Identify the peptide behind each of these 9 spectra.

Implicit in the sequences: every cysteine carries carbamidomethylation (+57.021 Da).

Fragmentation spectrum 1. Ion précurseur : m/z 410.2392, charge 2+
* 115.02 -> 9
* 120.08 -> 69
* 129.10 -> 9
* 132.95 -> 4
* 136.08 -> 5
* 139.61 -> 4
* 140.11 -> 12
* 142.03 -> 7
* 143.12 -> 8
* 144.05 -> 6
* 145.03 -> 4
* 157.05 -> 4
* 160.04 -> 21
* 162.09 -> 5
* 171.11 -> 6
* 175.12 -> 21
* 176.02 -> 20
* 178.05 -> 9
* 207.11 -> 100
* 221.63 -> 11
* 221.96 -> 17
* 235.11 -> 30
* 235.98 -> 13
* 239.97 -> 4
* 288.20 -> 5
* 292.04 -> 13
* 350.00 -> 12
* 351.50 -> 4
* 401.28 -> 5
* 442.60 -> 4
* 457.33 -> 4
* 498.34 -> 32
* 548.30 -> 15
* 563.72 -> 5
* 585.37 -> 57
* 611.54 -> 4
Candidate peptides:
* SFSPLIR: 99%
Share of listed intensity explained: 57%; Residues the ladder does not order: S1-F2
Peaks accounted for: 175.12 [y1]; 288.20 [y2]; 401.28 [y3]; 498.34 [y4]; 585.37 [y5]; 235.11 [b2]; 207.11 [a2]; 120.08 [immonium F]

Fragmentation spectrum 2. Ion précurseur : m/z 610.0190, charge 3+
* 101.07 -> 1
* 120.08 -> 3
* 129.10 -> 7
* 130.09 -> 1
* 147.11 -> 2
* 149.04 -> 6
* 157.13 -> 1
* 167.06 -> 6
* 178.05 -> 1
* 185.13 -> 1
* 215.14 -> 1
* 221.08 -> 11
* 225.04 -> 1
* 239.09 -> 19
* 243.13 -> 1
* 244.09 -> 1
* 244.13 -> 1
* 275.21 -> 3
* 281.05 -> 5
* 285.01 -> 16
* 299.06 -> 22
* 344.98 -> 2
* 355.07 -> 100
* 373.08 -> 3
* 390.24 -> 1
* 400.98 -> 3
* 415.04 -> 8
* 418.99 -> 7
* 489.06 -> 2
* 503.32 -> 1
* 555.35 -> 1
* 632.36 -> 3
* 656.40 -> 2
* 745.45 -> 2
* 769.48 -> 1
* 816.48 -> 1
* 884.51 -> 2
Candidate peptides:
* KALLETLDQAIELDKK: 90%
Share of listed intensity explained: 11%; Residues the ladder does not order: K1-E5
Peaks accounted for: 147.11 [y1]; 275.21 [y2]; 390.24 [y3]; 503.32 [y4]; 632.36 [y5]; 745.45 [y6]; 816.48 [y7]; 555.35 [b5]; 656.40 [b6]; 769.48 [b7]; 884.51 [b8]; 129.10 [y1-H2O]; 130.09 [y1-NH3]; 101.07 [immonium Q]

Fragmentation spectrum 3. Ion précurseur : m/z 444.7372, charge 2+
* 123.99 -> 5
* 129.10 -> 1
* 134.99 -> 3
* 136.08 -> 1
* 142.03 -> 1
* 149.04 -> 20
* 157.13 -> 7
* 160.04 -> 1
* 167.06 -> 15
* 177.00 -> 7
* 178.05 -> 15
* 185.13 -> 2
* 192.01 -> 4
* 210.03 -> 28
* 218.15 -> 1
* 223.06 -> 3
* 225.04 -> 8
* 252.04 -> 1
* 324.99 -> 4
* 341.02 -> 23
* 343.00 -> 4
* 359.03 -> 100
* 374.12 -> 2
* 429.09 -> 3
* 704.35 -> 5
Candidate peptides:
* ALDEELAK: 90%
Share of listed intensity explained: 6%; Residues the ladder does not order: A1-L2, D3-L6, A7-K8
Peaks accounted for: 218.15 [y2]; 704.35 [y6]; 185.13 [b2]; 129.10 [y1-H2O]; 157.13 [a2]

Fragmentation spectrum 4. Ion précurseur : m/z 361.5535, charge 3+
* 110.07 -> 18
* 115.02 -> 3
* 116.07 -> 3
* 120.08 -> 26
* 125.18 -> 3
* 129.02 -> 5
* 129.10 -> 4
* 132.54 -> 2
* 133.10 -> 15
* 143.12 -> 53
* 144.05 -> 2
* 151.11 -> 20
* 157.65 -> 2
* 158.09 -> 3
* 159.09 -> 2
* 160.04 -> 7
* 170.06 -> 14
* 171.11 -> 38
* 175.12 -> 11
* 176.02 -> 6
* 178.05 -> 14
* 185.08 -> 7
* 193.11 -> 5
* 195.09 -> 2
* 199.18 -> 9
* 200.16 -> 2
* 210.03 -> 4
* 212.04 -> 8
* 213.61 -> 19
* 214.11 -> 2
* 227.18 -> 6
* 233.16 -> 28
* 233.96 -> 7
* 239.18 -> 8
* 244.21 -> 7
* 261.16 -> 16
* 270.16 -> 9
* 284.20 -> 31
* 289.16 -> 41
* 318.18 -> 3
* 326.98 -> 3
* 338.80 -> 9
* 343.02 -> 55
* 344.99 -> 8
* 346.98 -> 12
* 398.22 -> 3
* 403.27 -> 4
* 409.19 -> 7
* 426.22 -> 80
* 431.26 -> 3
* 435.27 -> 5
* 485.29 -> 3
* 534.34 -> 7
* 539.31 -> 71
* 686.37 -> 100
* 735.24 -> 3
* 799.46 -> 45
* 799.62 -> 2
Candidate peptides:
* IGLLFLHGGR: 99%
Share of listed intensity explained: 70%; Residues the ladder does not order: none
Peaks accounted for: 175.12 [y1]; 289.16 [y3]; 426.22 [y4]; 213.61 [y4++]; 539.31 [y5]; 270.16 [y5++]; 686.37 [y6]; 799.46 [y7]; 485.29 [y9++]; 171.11 [b2]; 284.20 [b3]; 158.09 [y1-NH3]; 409.19 [y4-NH3]; 143.12 [a2]; 195.09 [int. HG]; 199.18 [int. LL-CO]; 227.18 [int. LL]; 233.16 [int. LF-CO]; 261.16 [int. LF]; 398.22 [int. FLH]; 431.26 [int. GLLF]; 110.07 [immonium H]; 120.08 [immonium F]

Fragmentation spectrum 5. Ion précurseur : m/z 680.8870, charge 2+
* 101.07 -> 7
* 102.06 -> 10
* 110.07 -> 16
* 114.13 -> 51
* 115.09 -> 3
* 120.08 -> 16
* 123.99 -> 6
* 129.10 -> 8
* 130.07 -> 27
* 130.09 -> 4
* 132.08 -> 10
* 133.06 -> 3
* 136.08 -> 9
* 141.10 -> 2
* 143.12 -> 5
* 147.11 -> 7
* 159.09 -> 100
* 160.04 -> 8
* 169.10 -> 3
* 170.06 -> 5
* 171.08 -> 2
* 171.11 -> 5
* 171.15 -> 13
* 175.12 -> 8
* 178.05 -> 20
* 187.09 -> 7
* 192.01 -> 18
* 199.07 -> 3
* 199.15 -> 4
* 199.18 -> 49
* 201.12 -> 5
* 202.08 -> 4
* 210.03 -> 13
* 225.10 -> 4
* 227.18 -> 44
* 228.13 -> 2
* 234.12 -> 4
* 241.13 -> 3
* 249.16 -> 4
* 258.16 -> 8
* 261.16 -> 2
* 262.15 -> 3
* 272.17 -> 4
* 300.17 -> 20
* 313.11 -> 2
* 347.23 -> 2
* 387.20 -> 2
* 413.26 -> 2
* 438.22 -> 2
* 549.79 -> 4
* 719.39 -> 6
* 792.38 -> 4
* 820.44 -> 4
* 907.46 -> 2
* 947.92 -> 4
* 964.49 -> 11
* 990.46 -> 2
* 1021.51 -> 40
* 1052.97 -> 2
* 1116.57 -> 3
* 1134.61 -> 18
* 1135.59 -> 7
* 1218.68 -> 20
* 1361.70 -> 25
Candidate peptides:
* ILLGGSTSGLDSLK: 99%
Share of listed intensity explained: 29%; Residues the ladder does not order: S8-D11, S12-L13
Peaks accounted for: 147.11 [y1]; 347.23 [y3]; 719.39 [y7]; 820.44 [y8]; 907.46 [y9]; 964.49 [y10]; 1021.51 [y11]; 1134.61 [y12]; 227.18 [b2]; 129.10 [y1-H2O]; 130.09 [y1-NH3]; 1116.57 [y12-H2O]; 199.18 [a2]; 202.08 [int. GGS]; 228.13 [int. LGG]

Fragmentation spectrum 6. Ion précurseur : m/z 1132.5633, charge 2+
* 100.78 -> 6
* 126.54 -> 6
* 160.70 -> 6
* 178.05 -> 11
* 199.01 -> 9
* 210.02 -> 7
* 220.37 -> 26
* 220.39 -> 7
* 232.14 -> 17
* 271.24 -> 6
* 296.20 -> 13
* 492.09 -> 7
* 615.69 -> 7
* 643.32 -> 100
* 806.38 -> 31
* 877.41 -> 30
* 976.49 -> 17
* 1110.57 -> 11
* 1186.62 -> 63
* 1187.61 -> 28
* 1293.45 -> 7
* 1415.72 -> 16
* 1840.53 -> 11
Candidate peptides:
* LSIESDGFTQPIVAYPQADGR: 90%
Share of listed intensity explained: 65%; Residues the ladder does not order: L1-F8, T9-Q10, P11-I12, P16-D19, G20-R21
Peaks accounted for: 232.14 [y2]; 643.32 [y6]; 806.38 [y7]; 877.41 [y8]; 976.49 [y9]; 1186.62 [y11]; 1415.72 [y13]; 296.20 [b3-H2O]

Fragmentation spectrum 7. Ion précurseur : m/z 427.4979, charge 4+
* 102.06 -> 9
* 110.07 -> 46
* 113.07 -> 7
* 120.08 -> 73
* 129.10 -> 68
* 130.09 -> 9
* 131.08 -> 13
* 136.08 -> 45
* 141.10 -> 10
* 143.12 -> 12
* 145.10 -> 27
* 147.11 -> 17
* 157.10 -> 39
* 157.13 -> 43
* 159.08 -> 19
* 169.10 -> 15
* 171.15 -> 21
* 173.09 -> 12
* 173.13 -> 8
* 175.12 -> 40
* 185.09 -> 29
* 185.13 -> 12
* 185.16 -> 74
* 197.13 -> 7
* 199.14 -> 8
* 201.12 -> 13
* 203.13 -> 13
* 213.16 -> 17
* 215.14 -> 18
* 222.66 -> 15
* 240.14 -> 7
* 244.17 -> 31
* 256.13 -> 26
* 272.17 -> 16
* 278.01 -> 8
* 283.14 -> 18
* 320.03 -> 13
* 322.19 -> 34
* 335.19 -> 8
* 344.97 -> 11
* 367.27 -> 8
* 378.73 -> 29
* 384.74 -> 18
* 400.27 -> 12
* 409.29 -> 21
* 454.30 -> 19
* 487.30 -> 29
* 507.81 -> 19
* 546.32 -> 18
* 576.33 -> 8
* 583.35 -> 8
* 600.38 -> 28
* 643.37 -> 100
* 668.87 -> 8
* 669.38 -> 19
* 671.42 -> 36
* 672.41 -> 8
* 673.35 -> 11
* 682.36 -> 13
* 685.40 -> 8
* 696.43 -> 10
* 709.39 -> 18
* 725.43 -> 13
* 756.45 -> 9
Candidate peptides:
* KEINAHGVSVVEIRR: 90%
Share of listed intensity explained: 13%; Residues the ladder does not order: K1-E2, N4-A5, G7-V10, V11-E12, I13-R14
Peaks accounted for: 175.12 [y1]; 222.66 [y3++]; 672.41 [y5]; 507.81 [y9++]; 576.33 [y10++]; 668.87 [y12++]; 725.43 [y13++]; 240.14 [b2-H2O]; 102.06 [immonium E]; 110.07 [immonium H]

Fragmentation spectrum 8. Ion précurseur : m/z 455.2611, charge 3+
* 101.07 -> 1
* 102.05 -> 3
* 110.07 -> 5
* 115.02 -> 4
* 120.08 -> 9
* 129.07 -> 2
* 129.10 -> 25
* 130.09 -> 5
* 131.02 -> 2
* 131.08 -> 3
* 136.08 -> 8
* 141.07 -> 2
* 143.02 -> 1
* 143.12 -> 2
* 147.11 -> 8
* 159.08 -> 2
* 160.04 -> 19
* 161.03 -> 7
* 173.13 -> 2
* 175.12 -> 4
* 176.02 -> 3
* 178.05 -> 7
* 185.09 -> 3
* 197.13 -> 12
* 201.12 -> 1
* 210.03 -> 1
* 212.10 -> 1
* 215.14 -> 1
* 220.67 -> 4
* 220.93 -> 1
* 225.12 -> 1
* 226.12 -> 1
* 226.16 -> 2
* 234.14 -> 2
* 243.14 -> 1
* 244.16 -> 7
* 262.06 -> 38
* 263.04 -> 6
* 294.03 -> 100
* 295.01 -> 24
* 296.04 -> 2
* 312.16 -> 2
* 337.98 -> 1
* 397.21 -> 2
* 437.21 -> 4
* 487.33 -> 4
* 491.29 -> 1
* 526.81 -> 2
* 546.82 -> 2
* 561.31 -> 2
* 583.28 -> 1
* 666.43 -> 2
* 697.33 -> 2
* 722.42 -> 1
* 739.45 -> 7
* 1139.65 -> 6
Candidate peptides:
* (pyro)-QLSANKPLREPK: 90%
Share of listed intensity explained: 22%; Residues the ladder does not order: Q1-L2, N5-K6, P7-E10
Peaks accounted for: 147.11 [y1]; 244.16 [y2]; 739.45 [y6]; 491.29 [y8++]; 526.81 [y9++]; 1139.65 [y10]; 225.12 [b2]; 312.16 [b3]; 129.10 [y1-H2O]; 130.09 [y1-NH3]; 226.16 [y2-H2O]; 722.42 [y6-NH3]; 197.13 [a2]; 101.07 [immonium Q]; 102.05 [immonium E]

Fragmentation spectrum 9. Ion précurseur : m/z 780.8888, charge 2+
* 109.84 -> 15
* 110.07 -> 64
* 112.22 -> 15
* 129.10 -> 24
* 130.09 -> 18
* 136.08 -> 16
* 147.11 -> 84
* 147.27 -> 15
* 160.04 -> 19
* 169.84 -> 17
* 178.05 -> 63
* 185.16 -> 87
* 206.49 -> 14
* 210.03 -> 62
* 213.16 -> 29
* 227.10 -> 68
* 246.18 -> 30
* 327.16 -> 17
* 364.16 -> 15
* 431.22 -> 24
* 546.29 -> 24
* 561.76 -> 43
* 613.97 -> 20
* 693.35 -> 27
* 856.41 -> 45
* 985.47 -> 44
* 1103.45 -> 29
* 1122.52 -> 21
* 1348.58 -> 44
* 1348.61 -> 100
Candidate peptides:
* VLPEHEYFGDQVK: 99%
Share of listed intensity explained: 68%; Residues the ladder does not order: V1-L2, P3-E4, G9-Q11
Peaks accounted for: 147.11 [y1]; 246.18 [y2]; 546.29 [y5]; 693.35 [y6]; 856.41 [y7]; 985.47 [y8]; 1122.52 [y9]; 561.76 [y9++]; 1348.61 [y11]; 213.16 [b2]; 129.10 [y1-H2O]; 130.09 [y1-NH3]; 185.16 [a2]; 227.10 [int. PE]; 364.16 [int. PEH]; 110.07 [immonium H]; 136.08 [immonium Y]

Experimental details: Digestion: trypsin. Mass spectrometer used: Orbitrap Fusion. The software merged each recognised isotope cluster into one peak at charge 1.